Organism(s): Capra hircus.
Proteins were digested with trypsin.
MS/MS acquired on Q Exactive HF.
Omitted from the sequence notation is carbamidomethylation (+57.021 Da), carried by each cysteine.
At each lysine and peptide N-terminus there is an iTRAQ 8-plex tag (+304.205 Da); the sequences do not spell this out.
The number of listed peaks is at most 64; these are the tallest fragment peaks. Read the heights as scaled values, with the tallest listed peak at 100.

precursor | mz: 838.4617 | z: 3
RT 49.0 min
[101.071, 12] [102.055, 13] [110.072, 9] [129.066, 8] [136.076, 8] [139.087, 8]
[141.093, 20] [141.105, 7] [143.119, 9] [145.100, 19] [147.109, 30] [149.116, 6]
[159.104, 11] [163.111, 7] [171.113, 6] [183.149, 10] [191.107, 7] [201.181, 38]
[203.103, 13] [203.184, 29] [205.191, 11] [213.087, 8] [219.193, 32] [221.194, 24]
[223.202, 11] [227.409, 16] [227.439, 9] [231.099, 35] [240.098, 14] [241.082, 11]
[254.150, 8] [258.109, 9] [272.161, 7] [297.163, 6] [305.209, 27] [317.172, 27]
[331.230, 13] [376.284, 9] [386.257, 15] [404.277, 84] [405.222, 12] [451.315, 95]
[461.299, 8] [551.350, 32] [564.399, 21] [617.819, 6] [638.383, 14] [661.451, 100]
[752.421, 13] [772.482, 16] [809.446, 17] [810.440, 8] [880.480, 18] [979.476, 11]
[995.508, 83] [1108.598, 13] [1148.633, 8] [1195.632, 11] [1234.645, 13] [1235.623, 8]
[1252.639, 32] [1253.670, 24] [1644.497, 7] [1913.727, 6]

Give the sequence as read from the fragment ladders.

The precursor at m/z 838.4617 with charge 3+ has a neutral mass of 2512.363 Da.

y ions read from the C-terminal end; the starting point is water plus a proton (19.018):
y1 451.315: +432.297 = K(+304.21)
y2 564.399: +113.084 = L/I
y3 661.451: +97.052 = P
y ion 1148.633: +487.182 = a gap that this step does not resolve
The gap from the last y ion to the whole peptide (MH+) is 1364.74, which corresponds to a gap that this step does not resolve

b series | from N-terminus | start H+ (1.007):
b1 404.277: +403.270 = V with the terminal +304.21
b2 551.350: +147.073 = F
b3 638.383: +87.033 = S
b4 752.421: +114.038 = N
b5 809.446: +57.025 = G
b6 880.480: +71.034 = A
b7 995.508: +115.028 = D
b8 1108.598: +113.090 = L/I
b9 1195.632: +87.034 = S
b10 1252.639: +57.007 = G

From b 1252.639, y 1148.633 and the neutral mass: 113.11 = L/I

These singly charged ions give only part of the sequence: VFSNGADLSGL[487.182]PLK. Read L as L or I.

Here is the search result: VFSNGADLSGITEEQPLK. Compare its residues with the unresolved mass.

The gap of 487.182 is TEEQ, calculated 487.191.
Whole peptide: calculated 2512.363 Da, measured 2512.363.

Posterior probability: 0.99
Fragment assignments: 101.07 [Imm-Q], 102.06 [Imm-E], 129.07 [internal GA], 143.12 [internal GI-CO], 171.11 [internal GI], 203.10 [internal TE-CO], 213.09 [internal TE-H2O], 231.10 [internal TE], 240.10 [internal EQ-H2O], 254.15 [internal GIT-H2O], 258.11 [internal EQ], 272.16 [internal GIT], 305.21 [intact tag], 331.23 [y3++], 376.28 [a1], 404.28 [b1], 451.32 [y1], 551.35 [b2], 564.40 [y2], 638.38 [b3], 661.45 [y3], 752.42 [b4], 772.48 [y4-NH3], 809.45 [b5], 880.48 [b6], 995.51 [b7], 1108.60 [b8], 1148.63 [y7], 1195.63 [b9], 1234.65 [b10-H2O], 1235.62 [b10-NH3], 1252.64 [b10]